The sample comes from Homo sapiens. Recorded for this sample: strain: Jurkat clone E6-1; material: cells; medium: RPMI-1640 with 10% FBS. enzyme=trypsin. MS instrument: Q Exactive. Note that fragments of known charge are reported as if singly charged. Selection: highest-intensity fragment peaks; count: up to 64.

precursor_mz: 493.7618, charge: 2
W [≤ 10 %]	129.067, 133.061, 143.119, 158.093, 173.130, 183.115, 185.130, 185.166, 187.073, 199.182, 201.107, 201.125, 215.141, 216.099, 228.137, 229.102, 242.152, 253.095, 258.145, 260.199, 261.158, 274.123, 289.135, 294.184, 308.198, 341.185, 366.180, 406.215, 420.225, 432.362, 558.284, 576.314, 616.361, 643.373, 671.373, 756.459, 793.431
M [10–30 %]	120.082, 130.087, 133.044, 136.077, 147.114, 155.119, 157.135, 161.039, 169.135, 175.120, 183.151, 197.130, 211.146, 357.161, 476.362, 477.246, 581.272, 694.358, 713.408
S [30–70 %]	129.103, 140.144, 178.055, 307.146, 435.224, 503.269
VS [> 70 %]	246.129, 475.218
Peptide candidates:
1. C[Carbamidomethyl]LPLPVC[Carbamidomethyl]K (confidence 99%)
Modified residues: carbamidomethylation on C1 and carbamidomethylation on C7
Formula: C43H75N11O11S2
Precursor error: +0.2 ppm
Bonds covered: 5 of 7
Measured neutral mass: 985.509 Da
Cleavage: one end was not made by the enzyme
Peak annotations:
- 129.10: y1-H2O
- 130.09: y1-NH3
- 133.04: a1
- 147.11: y1
- 246.13: a2
- 274.12: b2
- 289.14: y2-H2O
- 307.15: y2
- 308.20: int PLP
- 357.16: int PVC[Carbamidomethyl]
- 406.22: y3
- 503.27: y4
- 713.41: y6